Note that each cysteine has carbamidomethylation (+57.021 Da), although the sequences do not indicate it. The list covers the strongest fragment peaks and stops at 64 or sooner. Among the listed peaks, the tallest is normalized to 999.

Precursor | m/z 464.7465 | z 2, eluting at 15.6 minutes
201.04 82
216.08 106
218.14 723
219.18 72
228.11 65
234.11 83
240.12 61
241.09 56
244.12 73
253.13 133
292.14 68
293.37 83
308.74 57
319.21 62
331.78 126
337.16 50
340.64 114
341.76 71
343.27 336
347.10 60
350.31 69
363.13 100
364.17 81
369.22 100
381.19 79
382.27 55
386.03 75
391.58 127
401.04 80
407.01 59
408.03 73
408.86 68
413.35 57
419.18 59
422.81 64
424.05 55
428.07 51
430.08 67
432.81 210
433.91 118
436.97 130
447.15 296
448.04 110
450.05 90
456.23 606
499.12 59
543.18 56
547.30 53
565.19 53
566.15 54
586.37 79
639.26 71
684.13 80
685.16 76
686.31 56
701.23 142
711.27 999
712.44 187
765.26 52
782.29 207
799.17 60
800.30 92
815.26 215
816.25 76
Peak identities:
201.04  y2-NH3
218.14  y2
228.11  b2
343.27  b3
430.08  y4
499.12  b4
586.37  y5
701.23  y6
711.27  b6
712.44  b6 isotope
765.26  b7-NH3
782.29  b7
815.26  y7
816.25  y7 isotope
Sequence: LNDRPDAK 99%
Elemental formula: C38H65N13O14
Share of listed intensity explained: 41%
Bond coverage: 6 of 7
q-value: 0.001
Protein match: DNA translocase SpoIIIE (spoIIIE, P21458)
Observed mass: 927.478 Da

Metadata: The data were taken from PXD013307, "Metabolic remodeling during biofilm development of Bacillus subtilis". Derived from Bacillus subtilis subsp. subtilis NCIB 3610 = ATCC 6051 = DSM 10. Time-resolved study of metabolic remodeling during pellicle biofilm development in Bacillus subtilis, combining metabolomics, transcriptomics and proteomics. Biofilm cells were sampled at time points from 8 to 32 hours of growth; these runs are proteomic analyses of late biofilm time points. Sample conditions: strain: NCIB 3610; material: pellicle biofilm cells; time: 28 h. The peptides result from digestion with trypsin. Frag. method: HCD. Fragment tolerance: 0.5 m/z.